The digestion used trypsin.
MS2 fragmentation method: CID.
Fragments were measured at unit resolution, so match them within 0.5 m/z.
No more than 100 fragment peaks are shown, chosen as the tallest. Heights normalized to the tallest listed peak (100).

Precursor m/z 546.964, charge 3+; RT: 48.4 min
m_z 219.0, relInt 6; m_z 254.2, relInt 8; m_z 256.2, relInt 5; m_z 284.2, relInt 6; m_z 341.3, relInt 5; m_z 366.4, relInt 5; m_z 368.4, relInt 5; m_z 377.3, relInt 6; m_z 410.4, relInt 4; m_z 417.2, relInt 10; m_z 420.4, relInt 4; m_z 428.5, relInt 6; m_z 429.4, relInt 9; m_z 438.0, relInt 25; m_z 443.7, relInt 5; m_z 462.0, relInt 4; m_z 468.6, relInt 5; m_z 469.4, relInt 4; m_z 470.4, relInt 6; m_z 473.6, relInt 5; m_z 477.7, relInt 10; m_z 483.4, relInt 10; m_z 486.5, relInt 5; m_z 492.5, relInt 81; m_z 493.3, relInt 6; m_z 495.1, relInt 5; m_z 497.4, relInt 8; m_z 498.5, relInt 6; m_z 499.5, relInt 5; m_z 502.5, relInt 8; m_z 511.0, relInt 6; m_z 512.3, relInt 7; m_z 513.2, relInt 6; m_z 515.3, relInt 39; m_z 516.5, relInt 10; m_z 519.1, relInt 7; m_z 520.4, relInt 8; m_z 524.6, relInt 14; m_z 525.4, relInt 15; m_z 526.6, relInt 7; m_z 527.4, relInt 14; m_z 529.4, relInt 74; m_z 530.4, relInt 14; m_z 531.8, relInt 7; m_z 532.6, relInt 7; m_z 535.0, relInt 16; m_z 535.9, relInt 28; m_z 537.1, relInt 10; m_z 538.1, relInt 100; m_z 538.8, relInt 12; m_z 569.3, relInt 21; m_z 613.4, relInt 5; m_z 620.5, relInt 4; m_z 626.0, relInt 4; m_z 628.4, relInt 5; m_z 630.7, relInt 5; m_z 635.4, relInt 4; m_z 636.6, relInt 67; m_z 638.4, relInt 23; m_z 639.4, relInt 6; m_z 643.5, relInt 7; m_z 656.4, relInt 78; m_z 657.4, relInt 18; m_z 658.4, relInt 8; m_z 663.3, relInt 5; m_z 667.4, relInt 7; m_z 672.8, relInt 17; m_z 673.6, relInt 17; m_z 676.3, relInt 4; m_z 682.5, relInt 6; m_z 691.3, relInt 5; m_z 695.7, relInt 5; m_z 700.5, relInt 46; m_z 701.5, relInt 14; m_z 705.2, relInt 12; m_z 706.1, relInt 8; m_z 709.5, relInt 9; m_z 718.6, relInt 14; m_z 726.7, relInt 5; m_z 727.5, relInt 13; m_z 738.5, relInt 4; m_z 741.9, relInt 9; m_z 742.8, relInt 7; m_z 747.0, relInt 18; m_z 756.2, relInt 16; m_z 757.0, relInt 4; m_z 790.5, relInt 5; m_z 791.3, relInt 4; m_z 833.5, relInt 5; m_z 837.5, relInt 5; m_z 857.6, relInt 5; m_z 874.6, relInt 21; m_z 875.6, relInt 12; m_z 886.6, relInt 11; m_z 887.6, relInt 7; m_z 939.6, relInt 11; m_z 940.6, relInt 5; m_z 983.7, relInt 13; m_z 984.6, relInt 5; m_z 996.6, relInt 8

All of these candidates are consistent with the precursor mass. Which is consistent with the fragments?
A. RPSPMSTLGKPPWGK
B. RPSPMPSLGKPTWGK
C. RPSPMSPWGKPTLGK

Answer: C
Number of matched b and y ions: 12 for A, 13 for B and 21 for C.

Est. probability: 0.99
Ions assigned:
- y5, 515.3
- y6, 643.5
- y7, 700.5
- y8, 886.6
- y9, 983.7
- y9²⁺, 492.5
- y10²⁺, 535.9
- y14²⁺, 741.9
- b2, 254.2
- b3, 341.3
- b5, 569.3
- b6, 656.4
- b7²⁺, 377.3
- b8, 939.6
- b13²⁺, 718.6
- b14²⁺, 747.0
- y5-H2O, 497.4
- y9-H2O²⁺, 483.4
- b6-H2O, 638.4
- b13-H2O²⁺, 709.5
- b6 13C, 657.4
- y7 13C, 701.5
- y8 13C, 887.6
- b8 13C, 940.6
- y9 13C, 984.6